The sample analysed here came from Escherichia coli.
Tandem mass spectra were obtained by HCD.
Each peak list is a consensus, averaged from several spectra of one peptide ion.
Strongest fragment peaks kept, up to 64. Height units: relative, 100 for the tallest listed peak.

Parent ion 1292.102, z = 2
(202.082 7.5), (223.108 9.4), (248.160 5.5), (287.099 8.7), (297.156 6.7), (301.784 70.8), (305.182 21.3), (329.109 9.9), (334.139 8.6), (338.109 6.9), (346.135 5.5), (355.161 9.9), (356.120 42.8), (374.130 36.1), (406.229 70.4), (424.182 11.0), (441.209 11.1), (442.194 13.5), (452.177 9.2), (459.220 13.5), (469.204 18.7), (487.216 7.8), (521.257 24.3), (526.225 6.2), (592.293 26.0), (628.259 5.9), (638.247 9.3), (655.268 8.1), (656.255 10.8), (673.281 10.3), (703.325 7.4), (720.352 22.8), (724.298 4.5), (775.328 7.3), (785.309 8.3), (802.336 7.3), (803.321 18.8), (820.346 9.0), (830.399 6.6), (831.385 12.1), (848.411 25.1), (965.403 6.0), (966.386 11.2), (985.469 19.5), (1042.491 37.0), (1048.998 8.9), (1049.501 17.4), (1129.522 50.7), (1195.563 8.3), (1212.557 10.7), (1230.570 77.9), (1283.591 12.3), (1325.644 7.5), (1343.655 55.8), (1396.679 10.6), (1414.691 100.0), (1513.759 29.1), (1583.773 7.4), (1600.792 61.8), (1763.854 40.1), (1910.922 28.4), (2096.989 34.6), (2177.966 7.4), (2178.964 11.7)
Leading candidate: GDNSIGEFYSVALTSGHQQADTGTK
P(correct): 99%
Protein match: Iron-sulfur cluster assembly protein SufB (sufB, P77522)
Protein's organism: Escherichia coli
Order taken from the database: G1-N3, G6-E7, T24-K25
Labelled peaks:
248.160	y2
305.182	y3
406.229	y4
521.257	y5
592.293	y6
720.352	y7
848.411	y8
985.469	y9
1042.491	y10
1129.522	y11
1230.570	y12
1343.655	y13
1414.691	y14
1513.759	y15
1600.792	y16
1763.854	y17
1910.922	y18
2096.989	y20
1048.998	y20++
287.099	b3
374.130	b4
487.216	b5
673.281	b7
820.346	b8
2177.966	b21
703.325	y7-NH3
830.399	y8-H2O
831.385	y8-NH3
1212.557	y12-H2O
1325.644	y13-H2O
1396.679	y14-H2O
1583.773	y16-NH3
356.120	b4-H2O
469.204	b5-H2O
526.225	b6-H2O
655.268	b7-H2O
656.255	b7-NH3
802.336	b8-H2O
803.321	b8-NH3
965.403	b9-H2O
966.386	b9-NH3
346.135	a4
459.220	a5
1283.591	prec-NH3++
202.082	internal NS
334.139	internal GEF
1049.501	y20++ isotope
2178.964	b21 isotope